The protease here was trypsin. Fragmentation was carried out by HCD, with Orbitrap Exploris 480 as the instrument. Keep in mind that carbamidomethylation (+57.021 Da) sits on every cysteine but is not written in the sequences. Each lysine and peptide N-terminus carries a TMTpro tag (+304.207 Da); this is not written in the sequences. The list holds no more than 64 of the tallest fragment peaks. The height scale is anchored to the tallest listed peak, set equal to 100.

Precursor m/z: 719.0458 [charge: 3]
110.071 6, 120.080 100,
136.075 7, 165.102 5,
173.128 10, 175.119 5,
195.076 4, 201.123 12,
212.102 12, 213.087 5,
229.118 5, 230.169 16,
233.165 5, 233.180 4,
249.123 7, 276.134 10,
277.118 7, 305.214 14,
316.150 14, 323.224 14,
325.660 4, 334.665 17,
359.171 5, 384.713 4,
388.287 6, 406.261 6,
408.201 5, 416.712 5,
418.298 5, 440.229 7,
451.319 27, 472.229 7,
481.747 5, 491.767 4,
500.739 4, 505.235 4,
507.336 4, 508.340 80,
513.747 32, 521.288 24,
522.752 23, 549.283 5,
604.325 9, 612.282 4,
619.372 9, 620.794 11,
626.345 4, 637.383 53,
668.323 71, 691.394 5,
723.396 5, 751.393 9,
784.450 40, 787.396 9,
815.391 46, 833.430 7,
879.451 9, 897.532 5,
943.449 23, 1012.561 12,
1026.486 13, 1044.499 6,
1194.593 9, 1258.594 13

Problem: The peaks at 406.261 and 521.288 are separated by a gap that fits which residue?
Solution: Subtraction gives 115.027, which matches the residue mass of aspartate (D) (115.027).

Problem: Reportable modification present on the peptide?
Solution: Affirmative: oxidation on M3.

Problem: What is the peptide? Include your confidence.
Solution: TDM[Oxidation]FQTVDLFEGK 0.99

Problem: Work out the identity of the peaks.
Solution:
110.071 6 ?, 120.080 100 imm. F,
136.075 7 ?, 165.102 5 ?,
173.128 10 internal TV-CO, 175.119 5 ?,
195.076 4 ?, 201.123 12 internal TV,
212.102 12 ?, 213.087 5 ?,
229.118 5 internal DL, 230.169 16 ?,
233.165 5 ?, 233.180 4 ?,
249.123 7 internal FE-CO, 276.134 10 internal FQ,
277.118 7 internal FE, 305.214 14 cleaved tag,
316.150 14 internal TVD, 323.224 14 ?,
325.660 4 ?, 334.665 17 ?,
359.171 5 ?, 384.713 4 ?,
388.287 6 ?, 406.261 6 b1,
408.201 5 ?, 416.712 5 ?,
418.298 5 ?, 440.229 7 ?,
451.319 27 y1, 472.229 7 ?,
481.747 5 ?, 491.767 4 ?,
500.739 4 ?, 505.235 4 ?,
507.336 4 ?, 508.340 80 y2,
513.747 32 ?, 521.288 24 b2,
522.752 23 ?, 549.283 5 ?,
604.325 9 b3-CH4SO, 612.282 4 ?,
619.372 9 y3-H2O, 620.794 11 ?,
626.345 4 ?, 637.383 53 y3,
668.323 71 b3, 691.394 5 ?,
723.396 5 ?, 751.393 9 b4-CH4SO,
784.450 40 y4, 787.396 9 a4,
815.391 46 b4, 833.430 7 ?,
879.451 9 b5-CH4SO, 897.532 5 y5,
943.449 23 b5, 1012.561 12 y6,
1026.486 13 b6-H2O, 1044.499 6 b6,
1194.593 9 b8-CH4SO, 1258.594 13 b8

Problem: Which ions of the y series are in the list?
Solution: y1, y2, y3, y4, y5 and y6.

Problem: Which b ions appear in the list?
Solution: b1, b2, b3, b4, b5, b6 and b8.

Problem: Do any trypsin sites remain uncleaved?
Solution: Missed sites: 0.